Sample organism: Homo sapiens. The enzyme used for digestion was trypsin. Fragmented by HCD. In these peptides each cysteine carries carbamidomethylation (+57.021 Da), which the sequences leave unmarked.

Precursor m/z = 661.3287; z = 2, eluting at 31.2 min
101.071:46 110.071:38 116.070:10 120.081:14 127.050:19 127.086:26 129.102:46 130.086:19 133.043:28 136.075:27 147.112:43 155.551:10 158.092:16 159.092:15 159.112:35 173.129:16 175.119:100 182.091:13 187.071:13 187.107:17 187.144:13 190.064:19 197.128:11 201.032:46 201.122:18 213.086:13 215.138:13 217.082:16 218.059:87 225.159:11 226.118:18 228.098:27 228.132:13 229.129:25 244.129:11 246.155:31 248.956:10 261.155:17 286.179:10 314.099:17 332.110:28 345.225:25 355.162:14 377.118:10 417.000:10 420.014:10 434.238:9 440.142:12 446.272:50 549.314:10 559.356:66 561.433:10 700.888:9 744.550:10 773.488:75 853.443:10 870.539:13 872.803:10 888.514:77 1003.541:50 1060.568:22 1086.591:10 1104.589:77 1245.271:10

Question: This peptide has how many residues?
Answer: A total of 12 residues.

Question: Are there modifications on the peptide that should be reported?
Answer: Yes, the peptide bears deamidation on N5.

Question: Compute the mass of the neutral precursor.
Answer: Applying (m/z − 1.00728) × 2 yields 1320.643 Da.

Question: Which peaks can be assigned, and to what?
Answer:
175.119 → y1
246.155 → y2
345.225 → y3
446.272 → y4
559.356 → y5
773.488 → y7
888.514 → y8
1003.541 → y9
1104.589 → y10
218.059 → b2
158.092 → y1-NH3
229.129 → y2-NH3
190.064 → a2
173.129 → internal TV-CO
187.144 → internal LT-CO
197.128 → internal LT-H2O
201.122 → internal TV
215.138 → internal LT
217.082 → internal TD
314.099 → internal TDN[Deamidated]-H2O
332.110 → internal TDN[Deamidated]
133.043 → imm(C(cam))

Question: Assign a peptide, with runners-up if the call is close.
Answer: GCTDN[Deamidated]LTLTVAR
Conf.: 99%
Runners-up: nothing close